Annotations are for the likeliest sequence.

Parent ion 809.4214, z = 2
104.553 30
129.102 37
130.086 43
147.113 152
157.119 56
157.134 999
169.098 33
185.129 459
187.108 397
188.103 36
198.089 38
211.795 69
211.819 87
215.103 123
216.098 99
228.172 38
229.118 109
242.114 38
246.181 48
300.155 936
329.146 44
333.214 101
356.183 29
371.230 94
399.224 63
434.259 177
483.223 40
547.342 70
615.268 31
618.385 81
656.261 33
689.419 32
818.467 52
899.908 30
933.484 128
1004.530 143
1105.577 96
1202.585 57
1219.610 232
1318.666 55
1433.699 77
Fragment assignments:
  129.102 y1-H2O
  130.086 y1-NH3
  147.113 y1
  157.134 a2
  169.098 int(SV-H2O)
  185.129 b2
  187.108 int(SV)
  188.103 int(NT-CO)
  198.089 int(NT-H2O)
  215.103 int(DV)
  216.098 int(NT)
  228.172 y2-H2O
  229.118 int(ID)
  246.181 y2
  300.155 b3
  329.146 int(DVN)
  333.214 y3
  371.230 a4
  399.224 b4
  434.259 y4
  547.342 y5
  618.385 y6
  689.419 y7
  818.467 y8
  933.484 y9
  1004.530 y10
  1105.577 y11
  1202.585 y12-NH3
  1219.610 y12
  1318.666 y13
  1433.699 y14
Possible identities:
  AIDVNTADEAALTSVK, probability 99%
Calculated mass: 1616.8257 Da; Precursor mass error: +1.6 ppm; Share of listed intensity explained: 92%; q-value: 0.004; Protein: Helix-hairpin-helix domain-containing protein (H16_A0805, Q0KDG9); Protein's organism: Cupriavidus necator; Observed mass: 1616.828 Da; Order not fixed by the main ion series: A1-I2

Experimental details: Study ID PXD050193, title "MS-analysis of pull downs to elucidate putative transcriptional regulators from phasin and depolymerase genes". The sample originates from Cupriavidus necator H16. Sample conditions: strain: Re2058/pCB113 (derived from H16); material: promoter pull-down eluate from crude protein extract; medium: mineral salts medium with canola oil and urea; treatment: promoter DNA pull-down. enzyme=trypsin. Spectra from Q Exactive HF. Processing: isotope clusters collapsed and converted to charge 1; other peaks left as measured.